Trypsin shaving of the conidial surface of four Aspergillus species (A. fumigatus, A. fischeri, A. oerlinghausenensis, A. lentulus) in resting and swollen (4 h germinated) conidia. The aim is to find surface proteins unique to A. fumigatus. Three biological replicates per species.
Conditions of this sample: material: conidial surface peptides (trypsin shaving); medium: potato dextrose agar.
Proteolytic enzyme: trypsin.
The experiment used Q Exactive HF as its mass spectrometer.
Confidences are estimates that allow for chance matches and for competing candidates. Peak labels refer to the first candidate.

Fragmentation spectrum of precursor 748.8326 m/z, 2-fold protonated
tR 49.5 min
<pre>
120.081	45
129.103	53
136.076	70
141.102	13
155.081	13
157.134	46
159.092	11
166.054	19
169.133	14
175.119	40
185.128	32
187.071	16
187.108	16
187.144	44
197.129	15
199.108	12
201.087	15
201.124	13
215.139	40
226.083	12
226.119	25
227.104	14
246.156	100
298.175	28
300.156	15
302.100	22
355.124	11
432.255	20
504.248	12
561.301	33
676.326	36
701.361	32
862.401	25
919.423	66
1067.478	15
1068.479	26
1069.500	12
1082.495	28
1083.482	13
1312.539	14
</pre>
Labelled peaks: 246.16 y2, 136.08 immonium Y, 919.42 y8, 157.13 a2, 175.12 y1, 676.33 y6, 561.30 y5, 185.13 b2, 1082.50 y9, 862.40 y7, 302.10 internal ADD, 187.07 internal AD, 300.16 b3, 1312.54 y11, 201.12 internal VT, 159.09 immonium W
Plausible peptides: {"LADDYGWDVTDAR": "99%"}
Modifications: none
Chemical formula: C65H93N17O24
Calculated mass: 1495.6579 Da
Precursor error: -4.9 ppm
Matched intensity: 52%
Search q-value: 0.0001
Termini: one end was not made by the enzyme
Residues the ladder does not order: L1-A2, V9-D11